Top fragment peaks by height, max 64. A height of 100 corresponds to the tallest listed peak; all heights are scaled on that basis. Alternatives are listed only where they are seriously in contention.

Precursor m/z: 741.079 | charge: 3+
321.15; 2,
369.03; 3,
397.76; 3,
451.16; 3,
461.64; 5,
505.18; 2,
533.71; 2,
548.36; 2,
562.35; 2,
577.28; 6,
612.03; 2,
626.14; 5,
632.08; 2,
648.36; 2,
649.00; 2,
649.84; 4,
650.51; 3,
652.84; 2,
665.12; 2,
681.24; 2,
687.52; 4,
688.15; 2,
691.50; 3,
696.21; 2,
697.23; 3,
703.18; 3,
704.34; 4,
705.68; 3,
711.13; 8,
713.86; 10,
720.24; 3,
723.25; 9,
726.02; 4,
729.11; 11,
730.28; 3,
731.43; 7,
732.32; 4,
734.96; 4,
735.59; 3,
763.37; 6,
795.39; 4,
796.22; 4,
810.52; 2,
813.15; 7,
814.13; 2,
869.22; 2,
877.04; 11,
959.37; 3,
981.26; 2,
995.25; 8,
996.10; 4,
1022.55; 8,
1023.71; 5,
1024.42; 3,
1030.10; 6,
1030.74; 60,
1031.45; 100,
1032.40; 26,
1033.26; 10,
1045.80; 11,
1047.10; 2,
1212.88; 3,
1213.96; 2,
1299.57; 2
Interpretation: (+304.21)-K(+304.21)GQSGSSGEVVQFFR - very high, 99%
Mods: a TMTpro tag on the N-terminus and a TMTpro tag on K1
Elemental formula: C86[13C]14H159N23[15N]4O29
Bond coverage: 5 of 14
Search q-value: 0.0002
Species: Mus musculus
Precursor neutral mass: 2220.215 Da
Residues whose order the peaks leave open: K1-Q3, S4-E9, F13-R15
Annotated peaks:
y3-H2O	451.16
y12^2	650.51
b9^2	713.86
b10^2	763.37
y6	795.39
b11^2	813.15
b12^2	877.04
y12	1299.57

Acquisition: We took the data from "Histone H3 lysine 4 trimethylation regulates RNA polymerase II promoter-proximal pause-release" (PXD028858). The sample was taken from Mus musculus. Recorded for this sample: strain: E14 embryonic stem cells, DPY30-mAID; material: cells; extract: immunoprecipitate; mixed conditions: vehicle (DMSO) 0 h and auxin 8 h; anti-RNA polymerase II and IgG control pull-downs. The digesting enzyme was trypsin. The spectra come from Orbitrap Fusion Lumos, and fragmentation was by CID. Fragment m/z values are accurate only to about 0.5.